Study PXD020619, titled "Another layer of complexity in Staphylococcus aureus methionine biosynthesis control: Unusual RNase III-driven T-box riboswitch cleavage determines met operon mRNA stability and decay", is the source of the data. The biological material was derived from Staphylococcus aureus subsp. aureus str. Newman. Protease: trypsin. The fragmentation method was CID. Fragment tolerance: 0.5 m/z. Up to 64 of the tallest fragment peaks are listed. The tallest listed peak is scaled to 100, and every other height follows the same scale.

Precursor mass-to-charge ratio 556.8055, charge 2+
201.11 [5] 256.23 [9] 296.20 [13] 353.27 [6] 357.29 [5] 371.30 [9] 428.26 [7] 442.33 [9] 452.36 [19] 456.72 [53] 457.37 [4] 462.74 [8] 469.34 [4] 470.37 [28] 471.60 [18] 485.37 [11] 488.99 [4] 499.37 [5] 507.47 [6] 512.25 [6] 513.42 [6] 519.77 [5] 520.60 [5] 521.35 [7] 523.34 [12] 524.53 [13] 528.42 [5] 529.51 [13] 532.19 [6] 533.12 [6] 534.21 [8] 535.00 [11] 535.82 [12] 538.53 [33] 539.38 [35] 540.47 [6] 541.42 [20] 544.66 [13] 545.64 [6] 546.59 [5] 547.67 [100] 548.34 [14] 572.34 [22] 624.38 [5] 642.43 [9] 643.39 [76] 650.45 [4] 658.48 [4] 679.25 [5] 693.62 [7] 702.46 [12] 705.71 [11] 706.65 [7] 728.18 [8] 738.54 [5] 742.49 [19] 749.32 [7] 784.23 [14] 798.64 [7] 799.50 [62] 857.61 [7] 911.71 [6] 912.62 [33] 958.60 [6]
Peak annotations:
256.23 → y2
485.37 → y4
572.34 → y5
643.39 → y6
799.50 → y8
912.62 → y9
456.72 → y9++
507.47 → y10++
201.11 → b2
470.37 → b5
541.42 → b6
857.61 → b9
958.60 → b10
296.20 → b3-H2O
452.36 → b5-H2O
523.34 → b6-H2O
442.33 → a5
371.30 → y3 or b4
742.49 → y7 or b8
547.67 → parent-H2O++
Best hit: VTIGVASNDTK[+8.0142], probability 0.99
Calculated mass: 1111.5965 Da; Intensity explained: 57%; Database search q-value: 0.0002; Protein's organism: Staphylococcus aureus